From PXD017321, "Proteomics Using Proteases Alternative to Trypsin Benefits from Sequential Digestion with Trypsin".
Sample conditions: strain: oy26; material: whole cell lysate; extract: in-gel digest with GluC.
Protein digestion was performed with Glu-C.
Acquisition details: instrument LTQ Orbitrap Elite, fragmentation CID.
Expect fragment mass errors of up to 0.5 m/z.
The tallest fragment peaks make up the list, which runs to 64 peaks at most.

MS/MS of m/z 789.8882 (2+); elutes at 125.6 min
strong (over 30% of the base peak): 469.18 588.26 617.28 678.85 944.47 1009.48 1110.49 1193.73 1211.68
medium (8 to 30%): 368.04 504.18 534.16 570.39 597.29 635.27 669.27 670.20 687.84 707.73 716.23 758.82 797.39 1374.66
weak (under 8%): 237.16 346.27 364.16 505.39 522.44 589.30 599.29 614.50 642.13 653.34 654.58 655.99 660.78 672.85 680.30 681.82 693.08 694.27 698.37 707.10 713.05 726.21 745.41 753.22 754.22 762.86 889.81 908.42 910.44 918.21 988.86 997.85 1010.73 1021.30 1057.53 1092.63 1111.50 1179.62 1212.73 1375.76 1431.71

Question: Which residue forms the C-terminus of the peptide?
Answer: Glutamate, symbol E.

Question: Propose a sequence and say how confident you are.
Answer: [+42.0106]-SSFGTLFKVTTYGE - 0.99

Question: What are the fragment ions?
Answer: 364.16 -> b3 | 368.04 -> y3 | 469.18 -> y4 | 504.18 -> b5-H2O | 570.39 -> y5 | 597.29 -> b11-H2O++ | 617.28 -> b6-H2O | 635.27 -> b6 | 669.27 -> y6 | 681.82 -> y12++ | 687.84 -> b12++ | 716.23 -> b13++ or y13-H2O++ | 797.39 -> y7 | 910.44 -> b8 | 944.47 -> y8 | 1009.48 -> b9 | 1057.53 -> y9 | 1092.63 -> b10-H2O | 1110.49 -> b10 | 1111.50 -> b10 13C | 1211.68 -> b11 | 1212.73 -> b11 13C | 1374.66 -> b12 | 1375.76 -> b12 13C